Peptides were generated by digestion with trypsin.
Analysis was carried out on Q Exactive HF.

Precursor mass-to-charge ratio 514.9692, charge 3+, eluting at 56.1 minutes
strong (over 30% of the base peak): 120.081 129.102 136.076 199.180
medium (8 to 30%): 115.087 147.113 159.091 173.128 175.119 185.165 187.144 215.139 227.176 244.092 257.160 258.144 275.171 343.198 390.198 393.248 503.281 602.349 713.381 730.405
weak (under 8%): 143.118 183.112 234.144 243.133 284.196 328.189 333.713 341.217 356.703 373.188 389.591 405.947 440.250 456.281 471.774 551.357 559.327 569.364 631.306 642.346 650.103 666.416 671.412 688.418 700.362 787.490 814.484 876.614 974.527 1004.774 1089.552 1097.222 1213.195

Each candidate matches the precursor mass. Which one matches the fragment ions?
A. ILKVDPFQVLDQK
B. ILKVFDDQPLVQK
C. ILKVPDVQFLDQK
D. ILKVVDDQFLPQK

Result: A, ILKVDPFQVLDQK. Matched b and y fragment ions: 12 for A, 4 for B, 8 for C and 4 for D.

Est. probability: 0.99
Fragment annotation:
- 120.08: immonium F
- 129.10: y(1)-H2O
- 147.11: y(1)
- 199.18: a(2)
- 227.18: b(2)
- 244.09: DQ internal
- 257.16: y(2)-H2O
- 258.14: y(2)-NH3
- 275.17: y(2)
- 328.19: VLD internal
- 333.71: b(6)++
- 341.22: QVL internal
- 343.20: KVD internal
- 356.70: y(6)-H2O++
- 373.19: PFQ internal
- 390.20: y(3)
- 440.25: KVDP internal
- 456.28: LKVD internal
- 503.28: y(4)
- 551.36: b(5)-H2O
- 569.36: b(5)
- 602.35: y(5)
- 666.42: b(6)
- 700.36: PFQVLD internal
- 713.38: y(6)-NH3
- 730.41: y(6)
- 974.53: y(8)
- 1089.55: y(9)